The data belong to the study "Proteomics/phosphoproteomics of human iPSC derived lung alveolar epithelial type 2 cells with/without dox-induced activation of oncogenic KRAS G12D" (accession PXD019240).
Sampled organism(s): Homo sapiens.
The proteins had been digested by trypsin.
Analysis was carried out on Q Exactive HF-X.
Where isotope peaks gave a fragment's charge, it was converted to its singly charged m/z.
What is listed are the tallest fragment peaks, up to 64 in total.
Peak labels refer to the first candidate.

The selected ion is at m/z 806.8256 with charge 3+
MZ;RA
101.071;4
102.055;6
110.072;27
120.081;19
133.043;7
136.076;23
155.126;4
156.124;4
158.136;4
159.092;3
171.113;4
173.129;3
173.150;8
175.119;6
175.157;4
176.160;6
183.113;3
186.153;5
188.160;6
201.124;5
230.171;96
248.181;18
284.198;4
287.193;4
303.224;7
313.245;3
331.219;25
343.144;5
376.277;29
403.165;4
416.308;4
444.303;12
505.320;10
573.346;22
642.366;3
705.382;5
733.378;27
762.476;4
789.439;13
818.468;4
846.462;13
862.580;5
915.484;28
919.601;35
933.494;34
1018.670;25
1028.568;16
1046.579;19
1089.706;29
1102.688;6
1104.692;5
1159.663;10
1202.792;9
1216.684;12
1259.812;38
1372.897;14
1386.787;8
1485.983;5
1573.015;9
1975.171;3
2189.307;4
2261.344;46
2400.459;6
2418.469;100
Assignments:
102.055 imm. E
133.043 imm. C(cam)
171.113 internal-IG
173.129 internal-IS-CO
183.113 internal-IS-H2O
201.124 internal-IS
230.171 intact tag
284.198 internal-LIG
303.224 a1
331.219 b1
376.277 y1
403.165 internal-IEC(cam)
416.308 a2
444.303 b2
505.320 y2
573.346 b3
705.382 a4
733.378 b4
818.468 a5
846.462 b5
862.580 y3
915.484 b6-H2O
919.601 y4
933.494 b6
1018.670 y5
1028.568 b7-H2O
1046.579 b7
1089.706 y6
1159.663 b8
1202.792 y7
1216.684 b9
1259.812 y8
1372.897 y9
1485.983 y10
1573.015 y11
1975.171 y14
2418.469 precursor
Suggested sequence: (tmt)-TIEC(cam)ISLIGLAVGK(tmt)EK(tmt) [0.99]
Modified residues: a TMT 6/10/11-plex tag on the N-terminus, carbamidomethylation on C4, a TMT 6/10/11-plex tag on K14 and a TMT 6/10/11-plex tag on K16 | Elemental formula: C100[13C]12H195N22[15N]3O30S | Theoretical neutral mass: 2417.4536 Da | Error: +0.6 ppm | Intensity explained: 73% | Bond coverage: 15 of 15 | Neutral mass: 2417.455 Da